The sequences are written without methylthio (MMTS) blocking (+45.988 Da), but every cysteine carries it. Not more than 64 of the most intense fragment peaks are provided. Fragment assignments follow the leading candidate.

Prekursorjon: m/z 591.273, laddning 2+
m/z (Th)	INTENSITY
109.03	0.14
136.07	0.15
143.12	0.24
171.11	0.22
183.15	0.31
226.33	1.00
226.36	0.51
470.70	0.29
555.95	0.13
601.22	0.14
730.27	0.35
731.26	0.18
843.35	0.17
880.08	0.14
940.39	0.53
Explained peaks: [(601.22, "y4"), (730.27, "y5"), (843.35, "y6"), (940.39, "y7"), (470.70, "y7^2"), (171.11, "b2"), (143.12, "a2"), (136.07, "imm Y")]
Top hit: GLAPIECYNR
Est. probability: 0.99
PTMs: only the fixed ones; Formula: C50H80N14O15S2; Theoretical neutral mass: 1180.5369 Da; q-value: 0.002; Protein's organism: Homo sapiens; Observed mass: 1180.531 Da; Stretches of unproven order: G1-L2, C7-R10

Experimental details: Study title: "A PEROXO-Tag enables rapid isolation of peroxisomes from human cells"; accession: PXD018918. Sample species: Homo sapiens. The sample: strain: HEK293T; material: whole-cell lysate; extract: none (whole-cell digest); pool: Control-PEROXO and HA-PEROXO cells combined, high pH fractionated. Peptides were produced with trypsin as the protease. Data acquired on Q Exactive HF-X.